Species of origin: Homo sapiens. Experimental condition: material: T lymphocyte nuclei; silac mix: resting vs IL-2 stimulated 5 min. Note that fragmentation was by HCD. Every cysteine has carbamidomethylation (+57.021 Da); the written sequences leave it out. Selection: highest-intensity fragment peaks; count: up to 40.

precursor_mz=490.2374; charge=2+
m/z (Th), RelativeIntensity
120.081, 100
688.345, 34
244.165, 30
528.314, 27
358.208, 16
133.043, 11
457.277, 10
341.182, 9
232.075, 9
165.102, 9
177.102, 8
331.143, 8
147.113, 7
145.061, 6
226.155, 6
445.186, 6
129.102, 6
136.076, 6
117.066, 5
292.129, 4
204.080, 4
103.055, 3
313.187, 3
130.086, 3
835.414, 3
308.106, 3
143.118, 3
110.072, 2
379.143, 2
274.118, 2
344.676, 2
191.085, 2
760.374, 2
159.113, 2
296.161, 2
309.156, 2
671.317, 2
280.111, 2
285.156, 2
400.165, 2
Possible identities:
1) SGFCAVNPK	0.99
Modifications: only the fixed ones
Theoretical neutral mass: 978.4593 Da
Error: +1.0 ppm
Bonds covered: 7 of 8
Protein: Coronin-1A (CORO1A, P31146)
Species: Homo sapiens
Precursor neutral mass: 978.460 Da
Ions assigned: 117.07 [a2] | 120.08 [Imm-F] | 129.10 [y1-H2O] | 130.09 [y1-NH3] | 133.04 [Imm-C(cam)] | 145.06 [b2] | 147.11 [y1] | 204.08 [CA-CO internal] | 226.16 [y2-H2O] | 232.08 [CA internal] | 244.17 [y2] | 274.12 [b3-H2O] | 280.11 [FC-CO internal] | 285.16 [AVN internal] | 292.13 [b3] | 308.11 [FC internal] | 331.14 [CAV internal] | 341.18 [y3-NH3] | 344.68 [y6 2+] | 358.21 [y3] | 379.14 [FCA internal] | 445.19 [CAVN internal] | 457.28 [y4] | 528.31 [y5] | 671.32 [y6-NH3] | 688.35 [y6] | 835.41 [y7]